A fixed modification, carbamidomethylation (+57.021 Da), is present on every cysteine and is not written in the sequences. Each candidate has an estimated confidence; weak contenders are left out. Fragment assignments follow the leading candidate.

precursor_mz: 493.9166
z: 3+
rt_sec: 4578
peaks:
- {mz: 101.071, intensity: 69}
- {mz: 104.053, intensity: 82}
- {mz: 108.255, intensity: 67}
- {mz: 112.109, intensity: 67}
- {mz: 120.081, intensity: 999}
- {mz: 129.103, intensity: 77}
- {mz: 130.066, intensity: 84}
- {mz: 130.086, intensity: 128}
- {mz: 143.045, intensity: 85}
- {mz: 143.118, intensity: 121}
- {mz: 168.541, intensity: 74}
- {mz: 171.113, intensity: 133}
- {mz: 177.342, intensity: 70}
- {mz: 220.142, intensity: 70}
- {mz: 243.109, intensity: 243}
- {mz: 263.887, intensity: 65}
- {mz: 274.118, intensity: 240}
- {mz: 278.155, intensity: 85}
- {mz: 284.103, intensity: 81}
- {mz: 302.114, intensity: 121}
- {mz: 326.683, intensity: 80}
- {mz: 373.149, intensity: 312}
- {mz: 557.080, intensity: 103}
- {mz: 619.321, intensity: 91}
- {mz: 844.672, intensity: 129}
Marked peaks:
Imm-F: 120.081
b3: 373.149
internal NQ: 243.109
a2: 274.118
internal AV: 171.113
y1-NH3: 130.086
b2: 302.114
internal AV-CO: 143.118
y5: 619.321
y2: 278.155
Imm-M: 104.053
b2-H2O: 284.103
y1-H2O: 129.103
Imm-Q: 101.071
Suggested sequence: DWAVELFNQVMK
Confidence: 0.90
Lower-ranked matches: none in contention
Mods: none | Explained intensity: 76% | Cleavages seen: 4 of 11 | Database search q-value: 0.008 | Order not fixed by the main ion series: D1-W2, V4-F7, N8-V10, M11-K12

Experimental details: Experimental condition: organism: Treponema pedis; material: cell pellet. Digestion: trypsin. Instrument: Q Exactive.